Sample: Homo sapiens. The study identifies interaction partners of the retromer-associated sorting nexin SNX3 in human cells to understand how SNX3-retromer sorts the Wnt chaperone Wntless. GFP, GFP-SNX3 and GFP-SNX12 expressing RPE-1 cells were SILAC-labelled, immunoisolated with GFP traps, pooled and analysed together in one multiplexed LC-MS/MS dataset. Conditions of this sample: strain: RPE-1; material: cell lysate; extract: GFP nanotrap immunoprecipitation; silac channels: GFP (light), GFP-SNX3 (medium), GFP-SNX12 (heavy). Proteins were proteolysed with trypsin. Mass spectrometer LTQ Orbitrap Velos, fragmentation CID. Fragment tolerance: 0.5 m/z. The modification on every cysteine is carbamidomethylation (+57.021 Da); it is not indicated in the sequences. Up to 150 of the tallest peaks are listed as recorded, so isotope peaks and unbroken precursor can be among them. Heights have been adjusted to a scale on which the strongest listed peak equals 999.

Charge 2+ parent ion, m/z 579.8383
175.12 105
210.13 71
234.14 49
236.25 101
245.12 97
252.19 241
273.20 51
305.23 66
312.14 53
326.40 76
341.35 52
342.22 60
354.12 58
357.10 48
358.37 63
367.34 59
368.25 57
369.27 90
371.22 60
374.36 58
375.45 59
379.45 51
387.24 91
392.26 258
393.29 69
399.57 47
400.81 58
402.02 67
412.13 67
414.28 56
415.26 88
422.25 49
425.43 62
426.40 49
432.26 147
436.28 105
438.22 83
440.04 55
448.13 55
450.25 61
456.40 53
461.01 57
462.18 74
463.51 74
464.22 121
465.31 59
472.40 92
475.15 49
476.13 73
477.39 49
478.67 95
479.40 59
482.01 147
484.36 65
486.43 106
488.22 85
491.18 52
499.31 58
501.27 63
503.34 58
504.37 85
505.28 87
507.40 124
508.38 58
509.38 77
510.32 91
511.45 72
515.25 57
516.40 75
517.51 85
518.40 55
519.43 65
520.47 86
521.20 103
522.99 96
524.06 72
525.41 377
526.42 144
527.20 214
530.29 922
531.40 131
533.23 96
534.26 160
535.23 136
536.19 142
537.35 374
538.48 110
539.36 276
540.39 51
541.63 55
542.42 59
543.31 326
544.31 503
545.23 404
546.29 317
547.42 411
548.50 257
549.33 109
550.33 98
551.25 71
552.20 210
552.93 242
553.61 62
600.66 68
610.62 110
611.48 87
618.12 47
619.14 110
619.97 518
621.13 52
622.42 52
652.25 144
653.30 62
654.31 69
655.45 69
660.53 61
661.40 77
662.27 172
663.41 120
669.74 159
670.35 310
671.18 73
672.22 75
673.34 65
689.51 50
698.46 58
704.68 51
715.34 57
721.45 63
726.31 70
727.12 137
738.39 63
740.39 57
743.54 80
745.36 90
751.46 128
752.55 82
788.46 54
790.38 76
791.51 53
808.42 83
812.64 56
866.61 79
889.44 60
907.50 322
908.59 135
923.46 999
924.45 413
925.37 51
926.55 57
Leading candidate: VK(+8)GDVDVSVPK(+8), 0.99
Calculated monoisotopic mass: 1157.6627 Da; Explained intensity: 25%; Cleavages seen: 8 of 10; Source protein: Neuroblast differentiation-associated protein AHNAK (AHNAK, Q09666); Precursor neutral mass: 1157.662 Da
Explained peaks:
236.25: b2
252.19: y2
438.22: y4
507.40: b5
530.29: y10++
537.35: y5
538.48: y5 isotope
622.42: b6
652.25: y6
653.30: y6 isotope
721.45: b7
751.46: y7
790.38: b8-H2O
808.42: b8
889.44: b9-H2O
907.50: b9
908.59: b9 isotope
923.46: y9
924.45: y9 isotope